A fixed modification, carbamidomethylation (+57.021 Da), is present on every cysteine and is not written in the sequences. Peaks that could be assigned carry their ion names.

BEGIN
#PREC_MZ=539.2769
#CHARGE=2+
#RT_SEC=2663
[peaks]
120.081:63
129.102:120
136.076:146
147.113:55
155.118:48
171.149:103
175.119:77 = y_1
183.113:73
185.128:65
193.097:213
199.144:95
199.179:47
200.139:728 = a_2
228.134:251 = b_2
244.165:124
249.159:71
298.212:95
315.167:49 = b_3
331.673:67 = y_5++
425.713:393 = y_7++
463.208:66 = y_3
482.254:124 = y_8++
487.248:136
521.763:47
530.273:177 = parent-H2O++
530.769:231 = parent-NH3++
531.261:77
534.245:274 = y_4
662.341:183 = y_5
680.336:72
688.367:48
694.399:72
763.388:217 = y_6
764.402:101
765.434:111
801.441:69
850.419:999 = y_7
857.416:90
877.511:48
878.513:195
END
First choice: NISTKAQCR
Reliability: 99%
Next best: nothing close
Modified residues: only the fixed ones
Elemental formula: C42H76N16O15S
Share of listed intensity explained: 62%
Backbone bonds with an ion: 7 of 8

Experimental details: Sample details: run type: standard. These are HCD spectra. Material: synthetic peptides.